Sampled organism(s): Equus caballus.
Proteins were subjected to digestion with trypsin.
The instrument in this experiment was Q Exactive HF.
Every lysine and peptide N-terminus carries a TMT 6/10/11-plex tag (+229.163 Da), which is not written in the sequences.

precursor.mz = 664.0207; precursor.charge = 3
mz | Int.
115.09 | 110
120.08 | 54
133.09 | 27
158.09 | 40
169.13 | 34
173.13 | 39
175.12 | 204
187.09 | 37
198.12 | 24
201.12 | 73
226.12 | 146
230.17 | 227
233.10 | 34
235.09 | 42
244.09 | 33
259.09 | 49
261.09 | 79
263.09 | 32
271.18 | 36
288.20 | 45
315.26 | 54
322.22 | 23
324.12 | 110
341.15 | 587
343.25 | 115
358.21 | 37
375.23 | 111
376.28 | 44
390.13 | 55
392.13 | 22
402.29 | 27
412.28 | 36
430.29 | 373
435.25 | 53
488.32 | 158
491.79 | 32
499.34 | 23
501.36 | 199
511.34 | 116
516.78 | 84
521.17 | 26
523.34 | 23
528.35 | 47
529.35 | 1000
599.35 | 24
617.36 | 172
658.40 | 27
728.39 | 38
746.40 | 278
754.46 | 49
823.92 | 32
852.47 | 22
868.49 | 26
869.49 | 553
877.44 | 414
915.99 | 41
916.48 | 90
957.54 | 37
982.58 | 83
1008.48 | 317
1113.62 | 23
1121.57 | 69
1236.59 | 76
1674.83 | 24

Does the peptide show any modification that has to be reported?
No, none.

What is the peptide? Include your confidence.
LSVPQDLMMEELSLR (confident)

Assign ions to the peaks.
158.09 (y1-NH3+), 173.13 (internal LS-CO), 175.12 (y1+), 198.12 (internal PQ-CO), 201.12 (internal LS), 226.12 (internal PQ), 230.17 (intact tag), 233.10 (internal ME-CO), 235.09 (internal MM-CO), 244.09 (internal QD), 259.09 (internal EE), 261.09 (internal ME), 263.09 (internal MM), 271.18 (y2-NH3+), 288.20 (y2+), 315.26 (a1+), 341.15 (internal PQD), 343.25 (b1+), 358.21 (y3-NH3+), 375.23 (y3+), 390.13 (internal MEE), 392.13 (internal MME), 402.29 (a2+), 412.28 (b2-H2O+), 430.29 (b2+), 488.32 (y4+), 501.36 (a3+), 511.34 (b3-H2O+), 521.17 (internal MMEE), 529.35 (b3+), 599.35 (y5-H2O+), 617.36 (y5+), 728.39 (y6-H2O+), 746.40 (y6+), 754.46 (b5+), 852.47 (b6-NH3+), 869.49 (b6+), 877.44 (y7+), 982.58 (b7+), 1008.48 (y8+), 1113.62 (b8+), 1121.57 (y9+), 1236.59 (y10+)

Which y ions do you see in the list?
y1, y2, y3, y4, y5, y6, y7, y8, y9 and y10.

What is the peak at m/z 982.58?
The m/z 982.58 peak is b7+, meaning the first 7 residues (LSVPQDL), charge 1+.